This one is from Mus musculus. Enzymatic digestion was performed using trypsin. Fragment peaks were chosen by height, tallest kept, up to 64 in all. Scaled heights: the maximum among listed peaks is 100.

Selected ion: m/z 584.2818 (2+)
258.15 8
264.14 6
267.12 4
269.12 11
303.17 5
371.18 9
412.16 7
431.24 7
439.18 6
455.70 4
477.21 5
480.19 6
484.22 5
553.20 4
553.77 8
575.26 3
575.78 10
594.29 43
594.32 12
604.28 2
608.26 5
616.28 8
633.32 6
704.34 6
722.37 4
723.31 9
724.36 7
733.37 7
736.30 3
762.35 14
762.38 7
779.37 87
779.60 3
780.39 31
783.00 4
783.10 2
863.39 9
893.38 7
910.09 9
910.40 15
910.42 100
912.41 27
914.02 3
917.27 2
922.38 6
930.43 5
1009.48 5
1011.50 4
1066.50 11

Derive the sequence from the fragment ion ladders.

The neutral mass is 1166.549 Da for the 2+ precursor at m/z 584.2818.

y series | from C-terminus | start H2O + H+ (19.018):
y2 303.17: +284.15 = a gap that could be Q + R
y3 431.24: +128.07 = Q
y4 594.29: +163.05 = Y
y6 779.37: +185.08 = a gap that could be A + N, or G + Q
y7 910.42: +131.05 = M
y8 1009.48: +99.06 = V
y9 1066.50: +57.02 = G
Taking the last y ion from MH+ leaves 101.06 = T

Putting the steps together: TGVM[gap 185.08]YQ[gap 284.15]. This is not a full sequence.

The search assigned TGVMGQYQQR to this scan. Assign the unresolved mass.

GQ weighs 185.080, for the gap of 185.08.
QR weighs 284.160, for the gap of 284.15.
The peptide's calculated mass is 1166.550 Da.

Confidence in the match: very high
Explained peaks: {"y2": 303.17, "b4-H2O": 371.18, "y3": 431.24, "y7 2+": 455.70, "int(GQYQ)": 477.21, "prec-H2O 2+": 575.26, "y4": 594.29, "y6-NH3": 762.35, "y6": 779.37, "y7-NH3": 893.38, "y7": 910.42, "y8": 1009.48, "y9": 1066.50}